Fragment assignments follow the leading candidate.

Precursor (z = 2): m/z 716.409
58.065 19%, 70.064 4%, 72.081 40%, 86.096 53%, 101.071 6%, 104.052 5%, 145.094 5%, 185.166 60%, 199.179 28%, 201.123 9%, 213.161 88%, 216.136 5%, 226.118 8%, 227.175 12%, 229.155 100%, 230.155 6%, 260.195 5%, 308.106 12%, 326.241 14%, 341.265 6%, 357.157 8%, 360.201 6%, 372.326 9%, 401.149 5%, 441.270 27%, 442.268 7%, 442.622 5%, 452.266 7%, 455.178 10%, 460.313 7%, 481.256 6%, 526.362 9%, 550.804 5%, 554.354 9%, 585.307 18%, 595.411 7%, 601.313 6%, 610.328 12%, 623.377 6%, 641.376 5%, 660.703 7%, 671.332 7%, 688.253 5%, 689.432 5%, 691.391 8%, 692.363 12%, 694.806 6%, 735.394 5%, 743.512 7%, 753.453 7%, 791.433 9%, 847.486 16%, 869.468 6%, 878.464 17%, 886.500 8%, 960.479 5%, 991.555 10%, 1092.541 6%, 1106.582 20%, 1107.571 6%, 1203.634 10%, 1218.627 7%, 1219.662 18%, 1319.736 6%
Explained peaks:
260.195: y2
460.313: y4
791.433: y7
878.464: y8
991.555: y9
1106.582: y10
1219.662: y11
610.328: y11 2+
213.161: b2
326.241: b3
441.270: b4
554.354: b5
641.376: b6
623.377: b6-H2O
185.166: a2
526.362: a5
199.179: internal LL-CO
201.123: internal LS
227.175: internal LL
72.081: V immonium
86.096: L/I immonium
Call: LVLDLSCEVSLLK
Chance of being right: 0.99
Alternatives: n/a
Modifications: none
Monoisotopic mass: 1430.8055 Da
Matched intensity: 53%
Cleavages seen: 7 of 12
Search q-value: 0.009
Protein's organism: Equus caballus
Residues the ladder does not order: L1-V2, C7-V9, S10-L11, L12-K13

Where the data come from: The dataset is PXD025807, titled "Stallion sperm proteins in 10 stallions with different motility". Derived from Equus caballus. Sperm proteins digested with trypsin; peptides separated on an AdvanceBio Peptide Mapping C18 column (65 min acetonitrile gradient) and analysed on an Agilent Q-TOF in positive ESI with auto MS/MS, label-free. Conditions of this sample: material: spermatozoa; method: reversed-phase UHPLC, positive ESI, Q-TOF, auto MS/MS, label-free. The digest was prepared with trypsin. These are CID spectra.